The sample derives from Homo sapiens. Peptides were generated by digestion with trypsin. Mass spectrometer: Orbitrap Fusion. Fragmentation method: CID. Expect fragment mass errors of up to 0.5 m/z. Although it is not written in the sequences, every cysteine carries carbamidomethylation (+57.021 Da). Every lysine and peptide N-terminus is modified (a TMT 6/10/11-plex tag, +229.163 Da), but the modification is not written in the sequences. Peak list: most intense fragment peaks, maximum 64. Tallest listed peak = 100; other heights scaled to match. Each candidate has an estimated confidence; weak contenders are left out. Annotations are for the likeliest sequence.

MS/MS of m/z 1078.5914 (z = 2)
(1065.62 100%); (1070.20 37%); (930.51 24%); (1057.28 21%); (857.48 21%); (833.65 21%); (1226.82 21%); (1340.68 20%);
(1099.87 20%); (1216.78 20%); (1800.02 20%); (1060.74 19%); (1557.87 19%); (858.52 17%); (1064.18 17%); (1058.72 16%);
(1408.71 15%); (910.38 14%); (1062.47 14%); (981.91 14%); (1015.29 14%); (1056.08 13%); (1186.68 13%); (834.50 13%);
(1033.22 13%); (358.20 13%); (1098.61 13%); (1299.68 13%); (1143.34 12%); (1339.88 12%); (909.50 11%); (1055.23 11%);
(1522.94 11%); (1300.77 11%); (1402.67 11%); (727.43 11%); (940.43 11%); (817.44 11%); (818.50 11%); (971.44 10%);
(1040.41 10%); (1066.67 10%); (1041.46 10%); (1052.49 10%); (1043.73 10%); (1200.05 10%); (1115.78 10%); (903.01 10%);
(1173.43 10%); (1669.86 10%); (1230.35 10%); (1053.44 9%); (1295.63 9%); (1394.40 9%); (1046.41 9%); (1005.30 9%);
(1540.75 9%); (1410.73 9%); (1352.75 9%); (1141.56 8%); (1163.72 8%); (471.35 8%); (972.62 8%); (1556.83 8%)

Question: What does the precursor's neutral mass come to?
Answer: First m/z − 1.00728, then × 2: 2155.168 Da.

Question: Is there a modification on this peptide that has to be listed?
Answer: No, none.

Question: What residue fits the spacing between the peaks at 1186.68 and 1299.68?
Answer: Delta = 113.00; match: leucine or isoleucine (L/I) (residue mass 113.08).

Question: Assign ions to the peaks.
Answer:
* 930.51 = y8
* 857.48 = b5
* 1226.82 = b8
* 1058.72 = y9
* 1408.71 = b10-H2O
* 1186.68 = y10
* 358.20 = b1 or y3-NH3
* 1098.61 = b7
* 1299.68 = y11
* 1339.88 = b9
* 1522.94 = b11-NH3
* 1300.77 = y11 M+1
* 817.44 = y7
* 471.35 = b2
* 1556.83 = y13

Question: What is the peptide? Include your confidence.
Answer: QLEQELQQLSLELEAR
Confidence: 99%

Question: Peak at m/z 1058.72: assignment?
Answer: The peak at m/z 1058.72 is assigned to y9, which represents the last 9 residues (QLSLELEAR), charge 1+.

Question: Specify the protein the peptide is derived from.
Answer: Leucine zipper putative tumor suppressor 2 (LZTS2, Q9BRK4), residues 630 to 645.

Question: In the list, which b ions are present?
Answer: b2, b5, b7, b8 and b9.

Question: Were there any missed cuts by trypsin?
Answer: Missed cleavages: none.